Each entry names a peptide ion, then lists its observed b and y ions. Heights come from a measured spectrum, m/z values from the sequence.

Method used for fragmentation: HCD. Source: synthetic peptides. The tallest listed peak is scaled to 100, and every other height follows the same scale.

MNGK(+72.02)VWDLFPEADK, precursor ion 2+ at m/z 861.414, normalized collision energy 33
1. 147.1128 = 9 y1
2. 246.0907 = 11 b2
3. 262.1397 = 7 y2
4. 303.1122 = 15 b3
5. 333.1768 = 17 y3
6. 462.2195 = 4 y4
7. 503.2282 = 15 b4
8. 559.2722 = 100 y5
9. 602.2966 = 4 b5
10. 706.3406 = 22 y6
11. 788.3610 = 2 b13++
12. 819.4247 = 14 y7
13. 934.4517 = 15 y8
14. 1120.5310 = 36 y9
15. 1219.5994 = 19 y10
16. 1476.7369 = 3 y12

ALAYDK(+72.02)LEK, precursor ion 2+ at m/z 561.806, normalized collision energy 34
1. 147.1128 = 25 y1
2. 185.1284 = 62 b2
3. 256.1656 = 11 b3
4. 276.1554 = 5 y2
5. 389.2395 = 11 y3
6. 434.2266 = 5 y6++
7. 589.3555 = 23 y4
8. 704.3825 = 34 y5
9. 867.4458 = 43 y6
10. 938.4829 = 100 y7

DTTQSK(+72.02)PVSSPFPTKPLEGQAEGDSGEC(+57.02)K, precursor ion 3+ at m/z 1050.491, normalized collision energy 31
1. 147.1128 = 2 y1
2. 217.0819 = 60 b2
3. 307.1435 = 2 y2
4. 318.1296 = 25 b3
5. 446.1881 = 59 b4
6. 493.2075 = 3 y4
7. 533.2202 = 100 b5
8. 580.2396 = 11 y5
9. 733.3363 = 76 b6
10. 752.2880 = 9 y7
11. 830.3890 = 13 b7
12. 901.9149 = 10 y17++
13. 929.4575 = 3 b8
14. 1016.4895 = 18 b9
15. 1137.4478 = 21 y11
16. 1200.5742 = 36 b11
17. 1347.6427 = 4 b12
18. 1416.6715 = 6 y26++

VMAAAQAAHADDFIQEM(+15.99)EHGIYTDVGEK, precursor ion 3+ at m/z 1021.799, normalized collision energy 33
1. 147.1128 = 55 y1
2. 231.1162 = 46 b2
3. 276.1554 = 23 y2
4. 302.1533 = 59 b3
5. 333.1768 = 57 y3
6. 373.1904 = 26 b4
7. 432.2453 = 100 y4
8. 648.3199 = 18 y6
9. 811.3832 = 37 y7
10. 981.4888 = 49 y9
11. 1013.9568 = 41 y17++
12. 1127.0068 = 20 b21++
13. 1247.5902 = 22 y11
14. 1299.5786 = 44 b13
15. 1412.6627 = 26 b14